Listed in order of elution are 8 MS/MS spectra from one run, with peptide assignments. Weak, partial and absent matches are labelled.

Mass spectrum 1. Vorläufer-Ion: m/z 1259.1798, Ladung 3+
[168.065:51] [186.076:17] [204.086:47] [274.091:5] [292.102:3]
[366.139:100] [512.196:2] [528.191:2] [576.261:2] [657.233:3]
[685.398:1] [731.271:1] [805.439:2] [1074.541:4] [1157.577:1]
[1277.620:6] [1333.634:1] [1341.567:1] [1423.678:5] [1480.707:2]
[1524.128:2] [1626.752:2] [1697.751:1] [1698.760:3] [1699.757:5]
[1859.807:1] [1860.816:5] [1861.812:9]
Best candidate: unassigned

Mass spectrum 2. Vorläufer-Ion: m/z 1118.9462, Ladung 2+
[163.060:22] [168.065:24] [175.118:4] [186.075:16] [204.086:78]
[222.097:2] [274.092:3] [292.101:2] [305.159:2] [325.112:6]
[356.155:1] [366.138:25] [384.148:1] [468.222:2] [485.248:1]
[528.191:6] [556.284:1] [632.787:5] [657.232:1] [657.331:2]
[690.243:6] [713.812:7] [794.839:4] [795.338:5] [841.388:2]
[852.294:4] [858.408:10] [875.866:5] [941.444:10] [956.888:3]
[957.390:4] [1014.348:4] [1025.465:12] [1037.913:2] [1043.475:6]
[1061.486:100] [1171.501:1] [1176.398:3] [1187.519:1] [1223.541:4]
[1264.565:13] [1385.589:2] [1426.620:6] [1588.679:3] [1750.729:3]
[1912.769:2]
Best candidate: NSTAYFR, glycosylated (about 1378 Da of glycan, composition uncertain)
How sure: high
Ion assignments:
[163.060:22](n/a) [168.065:24](HexNAc-2H2O oxonium) [175.118:4](y1) [186.075:16](HexNAc-H2O oxonium) [204.086:78](HexNAc oxonium)
[222.097:2](n/a) [274.092:3](n/a) [292.101:2](n/a) [305.159:2](y2-NH3) [325.112:6](n/a)
[356.155:1](b4-H2O) [366.138:25](HexHexNAc oxonium) [384.148:1](n/a) [468.222:2](y3-NH3) [485.248:1](y3)
[528.191:6](Hex2HexNAc oxonium) [556.284:1](y4) [632.787:5](Y2 2+) [657.232:1](n/a) [657.331:2](y5)
[690.243:6](n/a) [713.812:7](Y3 2+) [794.839:4](Y4 2+) [795.338:5](Y4 2+ M+1) [841.388:2](n/a)
[852.294:4](n/a) [858.408:10](Y0) [875.866:5](Y5 2+) [941.444:10](n/a) [956.888:3](n/a)
[957.390:4](n/a) [1014.348:4](n/a) [1025.465:12](n/a) [1037.913:2](n/a) [1043.475:6](n/a)
[1061.486:100](Y1) [1171.501:1](n/a) [1176.398:3](n/a) [1187.519:1](n/a) [1223.541:4](n/a)
[1264.565:13](Y2) [1385.589:2](n/a) [1426.620:6](Y3) [1588.679:3](Y4) [1750.729:3](Y5)
[1912.769:2](n/a)

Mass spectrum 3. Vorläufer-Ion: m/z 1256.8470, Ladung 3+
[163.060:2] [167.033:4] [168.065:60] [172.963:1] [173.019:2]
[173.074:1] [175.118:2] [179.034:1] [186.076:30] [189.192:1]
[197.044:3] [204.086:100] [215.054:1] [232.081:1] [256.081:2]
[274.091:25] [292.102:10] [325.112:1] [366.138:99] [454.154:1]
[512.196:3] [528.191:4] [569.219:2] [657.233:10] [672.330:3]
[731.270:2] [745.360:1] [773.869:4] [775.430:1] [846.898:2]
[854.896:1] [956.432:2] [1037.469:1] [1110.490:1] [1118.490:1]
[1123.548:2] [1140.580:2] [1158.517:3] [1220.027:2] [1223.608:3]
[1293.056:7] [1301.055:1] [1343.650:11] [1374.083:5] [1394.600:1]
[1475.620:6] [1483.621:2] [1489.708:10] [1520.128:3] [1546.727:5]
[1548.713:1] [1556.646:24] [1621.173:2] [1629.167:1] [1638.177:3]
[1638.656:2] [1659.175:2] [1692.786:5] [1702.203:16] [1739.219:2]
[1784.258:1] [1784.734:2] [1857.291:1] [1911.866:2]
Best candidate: NN[+2627.9465]HTASILDR
How sure: high
Molecular formula: C147H242N24O89; Bond coverage: 2 of 9
Ion assignments:
[163.060:2](n/a) [167.033:4](n/a) [168.065:60](HexNAc-2H2O oxonium) [172.963:1](n/a) [173.019:2](n/a)
[173.074:1](n/a) [175.118:2](y1) [179.034:1](n/a) [186.076:30](HexNAc-H2O oxonium) [189.192:1](n/a)
[197.044:3](n/a) [204.086:100](HexNAc oxonium) [215.054:1](n/a) [232.081:1](n/a) [256.081:2](n/a)
[274.091:25](NeuAc-H2O oxonium) [292.102:10](NeuAc oxonium) [325.112:1](n/a) [366.138:99](HexHexNAc oxonium) [454.154:1](n/a)
[512.196:3](HexHexNAcFuc oxonium) [528.191:4](Hex2HexNAc oxonium) [569.219:2](n/a) [657.233:10](HexHexNAcNeuAc oxonium) [672.330:3](Y1 2+)
[731.270:2](n/a) [745.360:1](Y1+Fuc 2+) [773.869:4](Y2 2+) [775.430:1](y7) [846.898:2](Y2+Fuc 2+)
[854.896:1](Y3 2+) [956.432:2](n/a) [1037.469:1](n/a) [1110.490:1](n/a) [1118.490:1](n/a)
[1123.548:2](n/a) [1140.580:2](Y0) [1158.517:3](n/a) [1220.027:2](n/a) [1223.608:3](n/a)
[1293.056:7](n/a) [1301.055:1](n/a) [1343.650:11](Y1) [1374.083:5](n/a) [1394.600:1](n/a)
[1475.620:6](n/a) [1483.621:2](n/a) [1489.708:10](Y1+Fuc) [1520.128:3](n/a) [1546.727:5](Y2)
[1548.713:1](n/a) [1556.646:24](n/a) [1621.173:2](n/a) [1629.167:1](n/a) [1638.177:3](n/a)
[1638.656:2](n/a) [1659.175:2](n/a) [1692.786:5](Y2+Fuc) [1702.203:16](n/a) [1739.219:2](n/a)
[1784.258:1](n/a) [1784.734:2](n/a) [1857.291:1](n/a) [1911.866:2](n/a)

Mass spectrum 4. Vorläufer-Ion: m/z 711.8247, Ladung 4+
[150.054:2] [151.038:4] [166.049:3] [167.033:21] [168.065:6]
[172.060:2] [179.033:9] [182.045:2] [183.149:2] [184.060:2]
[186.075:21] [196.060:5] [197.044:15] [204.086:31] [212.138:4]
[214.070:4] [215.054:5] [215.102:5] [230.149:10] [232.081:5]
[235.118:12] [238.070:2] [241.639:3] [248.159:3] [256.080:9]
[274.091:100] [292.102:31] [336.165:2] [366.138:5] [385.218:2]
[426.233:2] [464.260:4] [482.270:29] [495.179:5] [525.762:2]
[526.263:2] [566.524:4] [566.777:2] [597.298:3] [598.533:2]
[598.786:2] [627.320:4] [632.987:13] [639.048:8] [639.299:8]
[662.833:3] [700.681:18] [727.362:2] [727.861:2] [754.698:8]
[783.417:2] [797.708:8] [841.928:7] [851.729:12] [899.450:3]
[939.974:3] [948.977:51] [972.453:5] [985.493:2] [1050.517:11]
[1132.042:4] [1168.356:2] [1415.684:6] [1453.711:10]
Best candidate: VDTKPLEESSTLDPHTK and O-linked sugar of composition HexNAc1Hex1NeuAc2 (+947.323 Da), position not fixed by the fragments
How sure: high
Ion assignments:
[150.054:2](n/a) [151.038:4](n/a) [166.049:3](n/a) [167.033:21](n/a) [168.065:6](HexNAc-2H2O oxonium)
[172.060:2](n/a) [179.033:9](n/a) [182.045:2](n/a) [183.149:2](n/a) [184.060:2](n/a)
[186.075:21](HexNAc-H2O oxonium) [196.060:5](n/a) [197.044:15](n/a) [204.086:31](HexNAc oxonium) [212.138:4](n/a)
[214.070:4](n/a) [215.054:5](n/a) [215.102:5](b2) [230.149:10](y2-H2O) [232.081:5](n/a)
[235.118:12](internal-PH) [238.070:2](n/a) [241.639:3](y4 2+) [248.159:3](y2) [256.080:9](n/a)
[274.091:100](NeuAc-H2O oxonium) [292.102:31](NeuAc oxonium) [336.165:2](internal-PHT) [366.138:5](HexHexNAc oxonium) [385.218:2](y3)
[426.233:2](b4-H2O) [464.260:4](y4-H2O) [482.270:29](y4) [495.179:5](n/a) [525.762:2](Y1 4+)
[526.263:2](n/a) [566.524:4](n/a) [566.777:2](n/a) [597.298:3](y5) [598.533:2](n/a)
[598.786:2](n/a) [627.320:4](n/a) [632.987:13](Y0 3+) [639.048:8](n/a) [639.299:8](n/a)
[662.833:3](n/a) [700.681:18](Y1 3+) [727.362:2](y13 2+) [727.861:2](y13 2+ M+1) [754.698:8](n/a)
[783.417:2](b7) [797.708:8](n/a) [841.928:7](y15 2+) [851.729:12](n/a) [899.450:3](y16 2+)
[939.974:3](n/a) [948.977:51](Y0 2+) [972.453:5](n/a) [985.493:2](y9) [1050.517:11](Y1 2+)
[1132.042:4](n/a) [1168.356:2](n/a) [1415.684:6](b13) [1453.711:10](y13)

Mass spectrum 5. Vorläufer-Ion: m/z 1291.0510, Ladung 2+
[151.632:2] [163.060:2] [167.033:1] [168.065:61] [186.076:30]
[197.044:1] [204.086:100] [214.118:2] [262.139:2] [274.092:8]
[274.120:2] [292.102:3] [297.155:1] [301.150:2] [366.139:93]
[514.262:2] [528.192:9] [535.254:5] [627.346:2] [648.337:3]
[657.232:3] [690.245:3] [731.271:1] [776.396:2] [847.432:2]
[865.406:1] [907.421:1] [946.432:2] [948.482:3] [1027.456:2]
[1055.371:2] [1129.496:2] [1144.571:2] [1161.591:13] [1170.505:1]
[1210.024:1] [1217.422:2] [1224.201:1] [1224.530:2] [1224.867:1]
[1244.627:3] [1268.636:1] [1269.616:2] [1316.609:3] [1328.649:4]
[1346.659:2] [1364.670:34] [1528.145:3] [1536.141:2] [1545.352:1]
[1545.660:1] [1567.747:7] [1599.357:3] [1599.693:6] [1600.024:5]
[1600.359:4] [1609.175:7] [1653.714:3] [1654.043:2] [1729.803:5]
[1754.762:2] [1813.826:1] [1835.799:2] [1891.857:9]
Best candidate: NVTAQIC[+57.0215]IDK, glycosylated (about 1420 Da of glycan, composition uncertain)
How sure: high
Ion assignments:
[151.632:2](n/a) [163.060:2](n/a) [167.033:1](n/a) [168.065:61](HexNAc-2H2O oxonium) [186.076:30](HexNAc-H2O oxonium)
[197.044:1](n/a) [204.086:100](HexNAc oxonium) [214.118:2](b2) [262.139:2](y2) [274.092:8](n/a)
[274.120:2](internal-IC[+57.0215]) [292.102:3](n/a) [297.155:1](b3-H2O) [301.150:2](internal-TAQ) [366.139:93](HexHexNAc oxonium)
[514.262:2](b5) [528.192:9](Hex2HexNAc oxonium) [535.254:5](y4) [627.346:2](b6) [648.337:3](y5)
[657.232:3](n/a) [690.245:3](n/a) [731.271:1](n/a) [776.396:2](y6) [847.432:2](y7)
[865.406:1](Y3 2+) [907.421:1](n/a) [946.432:2](Y4 2+) [948.482:3](y8) [1027.456:2](Y5 2+)
[1055.371:2](n/a) [1129.496:2](n/a) [1144.571:2](n/a) [1161.591:13](Y0) [1170.505:1](n/a)
[1210.024:1](n/a) [1217.422:2](n/a) [1224.201:1](n/a) [1224.530:2](n/a) [1224.867:1](n/a)
[1244.627:3](n/a) [1268.636:1](n/a) [1269.616:2](n/a) [1316.609:3](n/a) [1328.649:4](n/a)
[1346.659:2](n/a) [1364.670:34](Y1) [1528.145:3](n/a) [1536.141:2](n/a) [1545.352:1](n/a)
[1545.660:1](n/a) [1567.747:7](Y2) [1599.357:3](n/a) [1599.693:6](n/a) [1600.024:5](n/a)
[1600.359:4](n/a) [1609.175:7](n/a) [1653.714:3](n/a) [1654.043:2](n/a) [1729.803:5](Y3)
[1754.762:2](n/a) [1813.826:1](n/a) [1835.799:2](n/a) [1891.857:9](Y4)

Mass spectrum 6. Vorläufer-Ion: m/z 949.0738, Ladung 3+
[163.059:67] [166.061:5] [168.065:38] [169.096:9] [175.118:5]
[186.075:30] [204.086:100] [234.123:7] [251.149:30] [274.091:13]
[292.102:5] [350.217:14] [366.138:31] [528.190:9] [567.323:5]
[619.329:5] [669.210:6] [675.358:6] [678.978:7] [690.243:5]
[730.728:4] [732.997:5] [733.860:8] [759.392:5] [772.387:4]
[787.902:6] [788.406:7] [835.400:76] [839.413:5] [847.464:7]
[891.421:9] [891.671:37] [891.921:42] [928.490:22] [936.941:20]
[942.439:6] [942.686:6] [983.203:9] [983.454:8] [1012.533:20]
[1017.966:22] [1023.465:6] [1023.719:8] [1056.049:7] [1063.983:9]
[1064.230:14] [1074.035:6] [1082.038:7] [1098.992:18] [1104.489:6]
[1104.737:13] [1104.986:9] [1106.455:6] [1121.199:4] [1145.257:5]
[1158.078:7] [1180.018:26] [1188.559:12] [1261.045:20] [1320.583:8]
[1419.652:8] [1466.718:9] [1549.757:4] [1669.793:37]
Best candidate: LHVTLYNC[+57.0215]SFGR, glycosylated (about 1378 Da of glycan, composition uncertain)
How sure: high
Ion assignments:
[163.059:67](n/a) [166.061:5](n/a) [168.065:38](HexNAc-2H2O oxonium) [169.096:9](n/a) [175.118:5](y1)
[186.075:30](HexNAc-H2O oxonium) [204.086:100](HexNAc oxonium) [234.123:7](n/a) [251.149:30](b2) [274.091:13](n/a)
[292.102:5](n/a) [350.217:14](b3) [366.138:31](HexHexNAc oxonium) [528.190:9](Hex2HexNAc oxonium) [567.323:5](n/a)
[619.329:5](n/a) [669.210:6](n/a) [675.358:6](n/a) [678.978:7](Y3 3+) [690.243:5](n/a)
[730.728:4](n/a) [732.997:5](Y4 3+) [733.860:8](Y0 2+) [759.392:5](n/a) [772.387:4](n/a)
[787.902:6](n/a) [788.406:7](n/a) [835.400:76](Y1 2+) [839.413:5](n/a) [847.464:7](n/a)
[891.421:9](n/a) [891.671:37](n/a) [891.921:42](n/a) [928.490:22](n/a) [936.941:20](Y2 2+)
[942.439:6](n/a) [942.686:6](n/a) [983.203:9](n/a) [983.454:8](n/a) [1012.533:20](n/a)
[1017.966:22](Y3 2+) [1023.465:6](n/a) [1023.719:8](n/a) [1056.049:7](n/a) [1063.983:9](n/a)
[1064.230:14](n/a) [1074.035:6](n/a) [1082.038:7](n/a) [1098.992:18](Y4 2+) [1104.489:6](n/a)
[1104.737:13](n/a) [1104.986:9](n/a) [1106.455:6](n/a) [1121.199:4](n/a) [1145.257:5](n/a)
[1158.078:7](n/a) [1180.018:26](Y5 2+) [1188.559:12](n/a) [1261.045:20](n/a) [1320.583:8](n/a)
[1419.652:8](n/a) [1466.718:9](Y0) [1549.757:4](n/a) [1669.793:37](Y1)

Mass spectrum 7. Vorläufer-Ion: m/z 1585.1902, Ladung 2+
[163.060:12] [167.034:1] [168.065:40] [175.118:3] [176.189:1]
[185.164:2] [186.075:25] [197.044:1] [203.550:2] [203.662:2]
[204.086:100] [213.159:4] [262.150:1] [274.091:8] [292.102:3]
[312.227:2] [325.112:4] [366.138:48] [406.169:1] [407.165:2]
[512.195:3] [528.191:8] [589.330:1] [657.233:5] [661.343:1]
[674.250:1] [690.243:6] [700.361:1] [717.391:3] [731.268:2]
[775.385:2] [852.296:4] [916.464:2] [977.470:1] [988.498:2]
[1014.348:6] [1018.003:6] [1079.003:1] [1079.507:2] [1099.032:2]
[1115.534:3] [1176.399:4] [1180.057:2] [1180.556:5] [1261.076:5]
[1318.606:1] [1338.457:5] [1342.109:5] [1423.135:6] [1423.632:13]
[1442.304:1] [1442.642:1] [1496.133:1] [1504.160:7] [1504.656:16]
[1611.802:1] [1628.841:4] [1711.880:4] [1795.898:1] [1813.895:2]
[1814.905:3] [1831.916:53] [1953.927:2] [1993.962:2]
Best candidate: IVVYNQPYINYSR, glycosylated (about 1541 Da of glycan, composition uncertain)
How sure: high
Ion assignments:
[163.060:12](n/a) [167.034:1](n/a) [168.065:40](HexNAc-2H2O oxonium) [175.118:3](y1) [176.189:1](n/a)
[185.164:2](a2) [186.075:25](HexNAc-H2O oxonium) [197.044:1](n/a) [203.550:2](n/a) [203.662:2](n/a)
[204.086:100](HexNAc oxonium) [213.159:4](b2) [262.150:1](y2) [274.091:8](n/a) [292.102:3](n/a)
[312.227:2](b3) [325.112:4](n/a) [366.138:48](HexHexNAc oxonium) [406.169:1](internal-YNQ) [407.165:2](n/a)
[512.195:3](n/a) [528.191:8](Hex2HexNAc oxonium) [589.330:1](b5) [657.233:5](n/a) [661.343:1](n/a)
[674.250:1](n/a) [690.243:6](n/a) [700.361:1](b6-NH3) [717.391:3](b6) [731.268:2](n/a)
[775.385:2](n/a) [852.296:4](n/a) [916.464:2](Y1 2+) [977.470:1](n/a) [988.498:2](n/a)
[1014.348:6](n/a) [1018.003:6](Y2 2+) [1079.003:1](n/a) [1079.507:2](n/a) [1099.032:2](Y3 2+)
[1115.534:3](n/a) [1176.399:4](n/a) [1180.057:2](Y4 2+) [1180.556:5](Y4 2+ M+1) [1261.076:5](Y5 2+)
[1318.606:1](n/a) [1338.457:5](n/a) [1342.109:5](n/a) [1423.135:6](n/a) [1423.632:13](n/a)
[1442.304:1](n/a) [1442.642:1](n/a) [1496.133:1](n/a) [1504.160:7](n/a) [1504.656:16](n/a)
[1611.802:1](n/a) [1628.841:4](Y0) [1711.880:4](n/a) [1795.898:1](n/a) [1813.895:2](n/a)
[1814.905:3](n/a) [1831.916:53](Y1) [1953.927:2](n/a) [1993.962:2](n/a)

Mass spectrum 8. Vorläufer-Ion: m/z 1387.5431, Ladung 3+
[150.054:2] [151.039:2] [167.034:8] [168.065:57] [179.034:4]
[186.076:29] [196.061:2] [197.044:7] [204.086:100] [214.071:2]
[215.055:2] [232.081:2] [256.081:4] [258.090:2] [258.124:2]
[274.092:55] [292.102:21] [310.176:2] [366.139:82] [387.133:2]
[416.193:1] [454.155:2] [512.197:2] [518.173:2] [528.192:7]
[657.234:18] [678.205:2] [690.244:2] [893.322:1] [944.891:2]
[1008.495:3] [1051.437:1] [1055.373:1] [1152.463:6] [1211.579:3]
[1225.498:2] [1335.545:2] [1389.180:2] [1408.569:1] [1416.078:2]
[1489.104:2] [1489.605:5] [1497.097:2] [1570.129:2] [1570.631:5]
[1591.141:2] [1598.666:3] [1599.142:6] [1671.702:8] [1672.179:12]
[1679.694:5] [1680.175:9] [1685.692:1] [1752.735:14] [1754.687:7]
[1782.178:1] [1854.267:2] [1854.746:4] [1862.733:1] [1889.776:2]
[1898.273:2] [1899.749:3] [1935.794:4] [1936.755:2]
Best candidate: AWGTPC[+57.0215]EMC[+57.0215]PAVN[+2059.7349]TSEYK
How sure: high
Molecular formula: C168H262N28O87S3; Bond coverage: 4 of 17
Ion assignments:
[150.054:2](n/a) [151.039:2](n/a) [167.034:8](n/a) [168.065:57](HexNAc-2H2O oxonium) [179.034:4](n/a)
[186.076:29](HexNAc-H2O oxonium) [196.061:2](n/a) [197.044:7](n/a) [204.086:100](HexNAc oxonium) [214.071:2](n/a)
[215.055:2](n/a) [232.081:2](n/a) [256.081:4](n/a) [258.090:2](internal-PC[+57.0215]) [258.124:2](b2)
[274.092:55](NeuAc-H2O oxonium) [292.102:21](NeuAc oxonium) [310.176:2](y2) [366.139:82](HexHexNAc oxonium) [387.133:2](internal-PC[+57.0215]E)
[416.193:1](b4) [454.155:2](n/a) [512.197:2](HexHexNAcFuc oxonium) [518.173:2](internal-PC[+57.0215]EM) [528.192:7](Hex2HexNAc oxonium)
[657.234:18](HexHexNAcNeuAc oxonium) [678.205:2](internal-PC[+57.0215]EMC[+57.0215]) [690.244:2](n/a) [893.322:1](n/a) [944.891:2](n/a)
[1008.495:3](y9) [1051.437:1](n/a) [1055.373:1](n/a) [1152.463:6](n/a) [1211.579:3](n/a)
[1225.498:2](n/a) [1335.545:2](n/a) [1389.180:2](n/a) [1408.569:1](n/a) [1416.078:2](Y4 2+)
[1489.104:2](n/a) [1489.605:5](n/a) [1497.097:2](Y5 2+) [1570.129:2](n/a) [1570.631:5](y13-H2O)
[1591.141:2](n/a) [1598.666:3](n/a) [1599.142:6](n/a) [1671.702:8](n/a) [1672.179:12](n/a)
[1679.694:5](n/a) [1680.175:9](n/a) [1685.692:1](y14) [1752.735:14](n/a) [1754.687:7](n/a)
[1782.178:1](n/a) [1854.267:2](n/a) [1854.746:4](n/a) [1862.733:1](n/a) [1889.776:2](n/a)
[1898.273:2](n/a) [1899.749:3](n/a) [1935.794:4](n/a) [1936.755:2](b17-H2O)

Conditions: Tissue samples come in paired C and N pieces from nine donors (G2–G10), possibly cancer and adjacent normal tissue. Plasma and RB samples were processed in triplicate with additional pretreatment variants (SMSC, RPR). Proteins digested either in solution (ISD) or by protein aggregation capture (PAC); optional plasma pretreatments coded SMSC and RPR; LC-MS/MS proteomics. The protein sample was treated with trypsin for digestion. Fragmentation was carried out by HCD.